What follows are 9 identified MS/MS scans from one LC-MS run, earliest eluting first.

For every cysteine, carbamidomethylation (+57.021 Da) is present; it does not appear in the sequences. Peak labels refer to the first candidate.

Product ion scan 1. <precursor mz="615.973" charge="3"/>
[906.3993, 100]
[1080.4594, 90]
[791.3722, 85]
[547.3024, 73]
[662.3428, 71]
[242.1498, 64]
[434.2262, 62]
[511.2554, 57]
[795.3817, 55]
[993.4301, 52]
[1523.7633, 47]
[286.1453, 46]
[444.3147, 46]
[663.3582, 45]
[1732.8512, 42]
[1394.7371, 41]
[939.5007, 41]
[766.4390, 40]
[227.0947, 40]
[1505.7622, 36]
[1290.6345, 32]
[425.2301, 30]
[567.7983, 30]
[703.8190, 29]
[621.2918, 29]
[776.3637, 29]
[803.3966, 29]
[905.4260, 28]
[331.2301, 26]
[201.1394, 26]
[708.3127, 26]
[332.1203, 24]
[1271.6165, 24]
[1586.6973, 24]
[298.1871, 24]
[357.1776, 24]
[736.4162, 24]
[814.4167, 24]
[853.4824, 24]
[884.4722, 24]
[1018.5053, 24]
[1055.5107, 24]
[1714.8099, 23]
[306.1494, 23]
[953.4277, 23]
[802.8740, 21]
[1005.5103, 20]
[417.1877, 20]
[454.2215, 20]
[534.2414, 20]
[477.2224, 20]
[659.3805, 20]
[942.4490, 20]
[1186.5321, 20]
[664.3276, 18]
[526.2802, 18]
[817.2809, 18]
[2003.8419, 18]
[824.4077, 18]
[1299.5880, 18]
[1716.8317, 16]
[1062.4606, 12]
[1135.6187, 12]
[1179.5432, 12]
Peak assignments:
* 434.23 = y3+
* 547.30 = y4+
* 791.37 = y6+
* 906.40 = y7+
* 993.43 = y8+
* 1080.46 = y9+
* 1179.54 = y10+
* 802.87 = y14++
* 1732.85 = y15+
* 242.15 = b2+
* 766.44 = b7+
* 853.48 = b8+
* 1299.59 = b12+
* 417.19 = y3-NH3+
* 1062.46 = y9-H2O+
* 1714.81 = y15-H2O+
* 1271.62 = a12+
* 357.18 = int(DIQ)
Ranked matches:
* LQAKPEVSSDEDIQMR, 0.99
Mods: none; Calculated mass: 1844.8938 Da; Residues the ladder does not order: A3-E6, E11-D12, Q14-R16

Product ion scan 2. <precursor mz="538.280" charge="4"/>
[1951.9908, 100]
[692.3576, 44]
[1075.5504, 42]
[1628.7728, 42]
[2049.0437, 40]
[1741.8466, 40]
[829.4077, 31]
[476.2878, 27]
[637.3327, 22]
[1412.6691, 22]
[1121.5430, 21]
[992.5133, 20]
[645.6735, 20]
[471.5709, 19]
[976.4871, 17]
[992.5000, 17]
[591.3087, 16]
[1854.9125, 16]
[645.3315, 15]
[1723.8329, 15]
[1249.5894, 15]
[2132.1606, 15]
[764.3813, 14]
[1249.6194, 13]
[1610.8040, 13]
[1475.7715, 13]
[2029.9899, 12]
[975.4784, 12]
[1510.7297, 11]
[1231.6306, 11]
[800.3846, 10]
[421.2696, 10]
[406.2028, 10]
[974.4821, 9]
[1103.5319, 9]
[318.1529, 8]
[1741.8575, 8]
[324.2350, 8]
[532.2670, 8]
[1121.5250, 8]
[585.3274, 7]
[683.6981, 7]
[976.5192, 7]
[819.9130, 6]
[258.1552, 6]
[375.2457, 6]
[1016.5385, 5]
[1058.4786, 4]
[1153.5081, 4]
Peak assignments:
* 476.29 = y4+
* 591.31 = y5+
* 692.36 = y6+
* 829.41 = y7+
* 1121.53 = y9+
* 1249.62 = y10+
* 1412.67 = y11+
* 471.57 = y11+++
* 1628.77 = y13+
* 1741.85 = y14+
* 1854.91 = y15+
* 1951.99 = y16+
* 976.49 = y16++
* 2049.04 = y17+
* 406.20 = y7-H2O++
* 974.48 = y8-H2O+
* 1103.53 = y9-H2O+
* 1231.63 = y10-H2O+
* 1723.83 = y14-H2O+
* 1075.55 = precursor++
Ranked matches:
* TPPLITDYKEYHTDTTVR, 0.99
Mods: none; Calculated mass: 2149.0691 Da; Residues the ladder does not order: T6-D7, E10-Y11, T15-R18

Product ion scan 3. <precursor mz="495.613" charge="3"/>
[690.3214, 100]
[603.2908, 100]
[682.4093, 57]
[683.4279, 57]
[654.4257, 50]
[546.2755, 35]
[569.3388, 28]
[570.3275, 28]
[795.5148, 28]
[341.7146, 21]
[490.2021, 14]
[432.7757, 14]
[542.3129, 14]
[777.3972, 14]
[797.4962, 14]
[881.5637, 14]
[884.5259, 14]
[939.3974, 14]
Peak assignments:
* 546.28 = y5+
* 603.29 = y6+
* 690.32 = y7+
* 569.34 = b5+
* 341.71 = b6++
* 795.51 = b7+
* 432.78 = b8-H2O++
Ranked matches:
* VRLEALISGGGQER, 0.90
Mods: none; Calculated mass: 1483.8107 Da; Taxon: Xenopus laevis; Residues the ladder does not order: V1-A5, G10-R14

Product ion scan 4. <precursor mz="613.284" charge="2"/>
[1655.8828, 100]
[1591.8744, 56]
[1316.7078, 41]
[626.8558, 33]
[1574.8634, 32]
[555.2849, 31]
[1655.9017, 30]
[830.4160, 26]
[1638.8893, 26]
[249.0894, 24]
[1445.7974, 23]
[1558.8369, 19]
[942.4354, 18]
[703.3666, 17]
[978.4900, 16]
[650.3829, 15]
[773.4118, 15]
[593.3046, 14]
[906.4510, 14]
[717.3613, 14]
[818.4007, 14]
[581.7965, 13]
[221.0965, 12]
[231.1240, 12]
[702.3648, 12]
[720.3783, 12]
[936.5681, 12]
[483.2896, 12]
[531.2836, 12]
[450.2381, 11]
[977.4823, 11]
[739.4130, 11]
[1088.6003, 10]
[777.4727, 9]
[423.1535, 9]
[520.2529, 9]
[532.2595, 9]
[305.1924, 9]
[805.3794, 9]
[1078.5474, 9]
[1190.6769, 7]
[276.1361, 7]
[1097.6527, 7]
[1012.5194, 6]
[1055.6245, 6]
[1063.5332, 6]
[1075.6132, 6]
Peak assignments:
* 555.28 = y5+
* 830.42 = y7+
* 977.48 = y8+
* 249.09 = b2+
* 450.24 = y4-H2O+
* 221.10 = a2+
Ranked matches:
* M[+15.9949]TFQFSYGTK, 0.90
Mods: oxidation on M1; Calculated mass: 1224.5485 Da; Residues the ladder does not order: M1-T2, Q4-F5, S6-K10

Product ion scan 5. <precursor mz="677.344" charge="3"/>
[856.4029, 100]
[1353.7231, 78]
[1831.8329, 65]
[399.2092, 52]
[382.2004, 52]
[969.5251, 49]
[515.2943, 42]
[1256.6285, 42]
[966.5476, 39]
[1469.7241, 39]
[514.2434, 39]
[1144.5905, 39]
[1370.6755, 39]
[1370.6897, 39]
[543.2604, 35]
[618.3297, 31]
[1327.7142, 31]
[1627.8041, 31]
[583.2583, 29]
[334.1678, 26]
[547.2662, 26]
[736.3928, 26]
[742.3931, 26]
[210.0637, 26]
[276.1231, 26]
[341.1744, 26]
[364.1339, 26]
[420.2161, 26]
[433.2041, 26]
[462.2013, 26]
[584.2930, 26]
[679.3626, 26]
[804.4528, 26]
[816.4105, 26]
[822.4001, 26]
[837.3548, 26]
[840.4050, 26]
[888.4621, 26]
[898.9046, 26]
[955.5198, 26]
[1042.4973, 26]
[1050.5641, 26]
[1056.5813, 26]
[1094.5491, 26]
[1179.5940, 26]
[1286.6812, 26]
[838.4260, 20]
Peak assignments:
* 399.21 = y3+
* 514.24 = y4+
* 856.40 = y7+
* 1256.63 = y11+
* 1370.68 = y12+
* 1469.72 = y13+
* 1831.83 = y16+
* 433.20 = b4+
* 543.26 = b5-H2O+
* 462.20 = int(VSM[+15.9949]Q)
Ranked matches:
* VVSM[+15.9949]QVNLSSLNLDDHSR, 0.90
Mods: oxidation on M4; Calculated mass: 2028.9899 Da; Taxon: Xenopus laevis; Residues the ladder does not order: S3-M4, L8-L11, N12-D14, H16-R18

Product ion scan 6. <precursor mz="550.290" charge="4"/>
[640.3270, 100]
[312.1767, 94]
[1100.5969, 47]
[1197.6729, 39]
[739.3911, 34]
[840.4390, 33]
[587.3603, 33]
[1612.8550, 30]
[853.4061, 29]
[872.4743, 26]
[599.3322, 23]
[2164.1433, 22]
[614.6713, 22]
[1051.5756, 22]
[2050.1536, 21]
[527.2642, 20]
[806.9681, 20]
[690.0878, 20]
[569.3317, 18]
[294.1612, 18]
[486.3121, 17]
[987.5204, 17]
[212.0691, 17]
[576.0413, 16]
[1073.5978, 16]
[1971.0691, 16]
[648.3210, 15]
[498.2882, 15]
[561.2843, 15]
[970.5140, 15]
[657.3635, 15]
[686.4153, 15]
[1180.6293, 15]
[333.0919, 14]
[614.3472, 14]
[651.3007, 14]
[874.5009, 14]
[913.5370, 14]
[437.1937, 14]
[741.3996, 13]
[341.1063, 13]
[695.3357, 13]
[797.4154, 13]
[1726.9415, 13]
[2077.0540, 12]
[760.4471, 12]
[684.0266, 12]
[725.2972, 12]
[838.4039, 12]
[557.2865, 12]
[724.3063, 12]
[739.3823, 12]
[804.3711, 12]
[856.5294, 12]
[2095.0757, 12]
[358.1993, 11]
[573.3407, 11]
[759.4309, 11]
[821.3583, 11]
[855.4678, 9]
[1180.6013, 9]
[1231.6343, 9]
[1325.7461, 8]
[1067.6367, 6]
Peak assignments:
* 312.18 = y2+
* 640.33 = y5+
* 739.38 = y6+
* 840.44 = y7+
* 987.52 = y8+
* 1100.60 = y9+
* 1197.67 = y10+
* 599.33 = y10++
* 1325.75 = y11+
* 1612.86 = y14+
* 806.97 = y14++
* 614.35 = y16+++
* 657.36 = y17+++
* 1180.60 = y10-NH3+
* 212.07 = b2-NH3+
* 341.11 = b3-NH3+
* 486.31 = int(KPLF)
Ranked matches:
* NNEDISSIKPLFTVNVDHR, 0.99
Mods: none; Calculated mass: 2197.1127 Da; Residues the ladder does not order: D4-I5, S6-I8, N15-D17, H18-R19

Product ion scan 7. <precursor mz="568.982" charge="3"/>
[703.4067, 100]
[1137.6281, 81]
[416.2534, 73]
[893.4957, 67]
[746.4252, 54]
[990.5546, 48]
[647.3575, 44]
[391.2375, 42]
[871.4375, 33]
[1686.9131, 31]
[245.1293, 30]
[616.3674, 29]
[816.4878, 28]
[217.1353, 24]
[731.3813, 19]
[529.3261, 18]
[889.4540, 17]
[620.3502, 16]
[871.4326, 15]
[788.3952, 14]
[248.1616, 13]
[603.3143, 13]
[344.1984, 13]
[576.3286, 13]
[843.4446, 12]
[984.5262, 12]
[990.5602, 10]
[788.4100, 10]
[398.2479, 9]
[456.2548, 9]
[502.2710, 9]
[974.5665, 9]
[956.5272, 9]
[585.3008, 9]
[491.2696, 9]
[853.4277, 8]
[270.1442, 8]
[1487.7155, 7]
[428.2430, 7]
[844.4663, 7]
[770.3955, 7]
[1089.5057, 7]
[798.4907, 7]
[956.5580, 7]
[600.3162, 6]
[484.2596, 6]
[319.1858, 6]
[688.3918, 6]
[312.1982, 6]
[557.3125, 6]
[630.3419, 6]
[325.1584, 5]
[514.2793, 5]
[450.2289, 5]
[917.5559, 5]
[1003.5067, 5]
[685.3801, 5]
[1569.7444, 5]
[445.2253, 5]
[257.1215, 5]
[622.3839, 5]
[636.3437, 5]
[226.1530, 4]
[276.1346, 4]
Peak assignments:
* 248.16 = y2+
* 416.25 = y4+
* 529.33 = y5+
* 616.37 = y6+
* 703.41 = y7+
* 816.49 = y8+
* 974.57 = y10+
* 312.20 = b3+
* 456.25 = b5+
* 603.31 = b6+
* 731.38 = b7+
* 788.40 = b8+
* 889.45 = b9+
* 398.25 = y4-H2O+
* 685.38 = y7-H2O+
* 798.49 = y8-H2O+
* 956.53 = y10-H2O+
* 585.30 = b6-H2O+
* 770.40 = b8-H2O+
* 871.43 = b9-H2O+
* 984.53 = b10-H2O+
* 270.14 = int(PAT)
* 502.27 = int(PIGSF)
Ranked matches:
* TPIGSFQGTLSSLPATK, 0.99
Mods: none; Calculated mass: 1703.9094 Da; Residues the ladder does not order: T1-I3, G4-S5, P14-A15, T16-K17

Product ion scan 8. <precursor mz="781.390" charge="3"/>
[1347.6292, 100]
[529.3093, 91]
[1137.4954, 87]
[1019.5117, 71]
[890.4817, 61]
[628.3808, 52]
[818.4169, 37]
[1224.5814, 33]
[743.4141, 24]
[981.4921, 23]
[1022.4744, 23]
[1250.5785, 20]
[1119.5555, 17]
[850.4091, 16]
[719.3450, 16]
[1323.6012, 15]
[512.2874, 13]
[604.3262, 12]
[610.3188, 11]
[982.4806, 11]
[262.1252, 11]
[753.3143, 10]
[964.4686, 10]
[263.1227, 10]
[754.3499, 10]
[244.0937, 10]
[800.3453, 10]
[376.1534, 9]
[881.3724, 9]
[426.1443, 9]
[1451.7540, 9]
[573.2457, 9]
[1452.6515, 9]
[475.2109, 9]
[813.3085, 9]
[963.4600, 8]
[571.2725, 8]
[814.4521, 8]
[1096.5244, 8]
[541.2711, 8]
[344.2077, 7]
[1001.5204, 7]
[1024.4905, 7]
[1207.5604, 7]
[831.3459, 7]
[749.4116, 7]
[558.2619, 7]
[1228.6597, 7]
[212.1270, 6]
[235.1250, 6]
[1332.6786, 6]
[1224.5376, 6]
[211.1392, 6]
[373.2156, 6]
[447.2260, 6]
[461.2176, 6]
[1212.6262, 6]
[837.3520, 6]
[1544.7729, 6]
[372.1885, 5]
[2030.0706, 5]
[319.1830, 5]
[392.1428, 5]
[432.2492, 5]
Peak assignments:
* 432.25 = y4+
* 529.31 = y5+
* 628.38 = y6+
* 743.41 = y7+
* 890.48 = y8+
* 1019.51 = y9+
* 719.35 = b6+
* 818.42 = b7+
* 1224.54 = b10+
* 1323.60 = b11+
* 1452.65 = b12+
* 512.29 = y5-NH3+
* 1001.52 = y9-H2O+
* 754.35 = y13-NH3++
* 963.46 = b8-H2O+
* 244.09 = int(DQ)
* 376.15 = int(PYD)
* 392.14 = int(EFD)
* 753.31 = int(PYDVYD)
* 964.47 = b8-H2O+ 13C
Ranked matches:
* KSQPYDVYDQVEFDVPIGSR, 0.90
Mods: none; Calculated mass: 2341.1226 Da; Residues the ladder does not order: K1-D6, Y8-Q10, I17-R20

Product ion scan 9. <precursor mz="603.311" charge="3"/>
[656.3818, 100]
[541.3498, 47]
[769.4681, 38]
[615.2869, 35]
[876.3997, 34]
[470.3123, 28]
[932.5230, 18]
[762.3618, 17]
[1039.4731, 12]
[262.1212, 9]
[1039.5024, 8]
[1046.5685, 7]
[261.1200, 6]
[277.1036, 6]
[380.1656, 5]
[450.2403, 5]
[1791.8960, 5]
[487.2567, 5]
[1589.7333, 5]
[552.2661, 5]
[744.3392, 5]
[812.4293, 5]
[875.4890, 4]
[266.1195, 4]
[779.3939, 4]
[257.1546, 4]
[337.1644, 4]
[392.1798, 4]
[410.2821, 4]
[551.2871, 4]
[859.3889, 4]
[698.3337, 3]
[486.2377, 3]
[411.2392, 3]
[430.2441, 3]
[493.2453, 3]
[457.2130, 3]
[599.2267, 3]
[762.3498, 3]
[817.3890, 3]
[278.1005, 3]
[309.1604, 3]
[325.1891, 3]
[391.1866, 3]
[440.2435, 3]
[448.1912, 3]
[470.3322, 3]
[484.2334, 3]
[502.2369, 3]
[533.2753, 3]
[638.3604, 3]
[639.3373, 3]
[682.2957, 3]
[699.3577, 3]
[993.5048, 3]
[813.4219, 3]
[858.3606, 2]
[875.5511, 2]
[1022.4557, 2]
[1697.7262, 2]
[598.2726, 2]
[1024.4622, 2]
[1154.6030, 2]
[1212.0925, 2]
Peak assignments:
* 470.31 = y4+
* 541.35 = y5+
* 656.38 = y6+
* 769.47 = y7+
* 932.52 = y8+
* 1046.57 = y9+
* 615.29 = b6+
* 762.35 = b7+
* 876.40 = b8+
* 1039.47 = b9+
* 638.36 = y6-H2O+
* 639.34 = y6-NH3+
* 551.29 = b6-CH4SO+
* 744.34 = b7-H2O+
* 859.39 = b8-NH3+
* 1022.46 = b9-NH3+
* 262.12 = int(FN)
Ranked matches:
* IM[+15.9949]EGPAFNYLDAPVVR, 0.90
Mods: oxidation on M2; Calculated mass: 1806.8975 Da; Residues the ladder does not order: I1-A6, P13-R16

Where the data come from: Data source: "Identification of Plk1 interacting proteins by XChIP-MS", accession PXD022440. Origin (species): Xenopus laevis. The study asks which chromatin-bound and nuclear proteins interact with Polo-like kinase 1 during unperturbed DNA replication in Xenopus egg extracts. Sperm nuclei replicated in extract for 15 or 60 minutes were cross-linked, their chromatin was sheared, and it was immunoprecipitated with anti-Plk1 or pre-immune control serum before shotgun proteomics. Sample details: material: chromatin immunoprecipitate from sperm nuclei replicated in egg extract; extract: formaldehyde cross-linked chromatin immunoprecipitation, in-gel tryptic digest. Proteins were subjected to digestion with trypsin. What were the spectra measured on? TripleTOF 4600.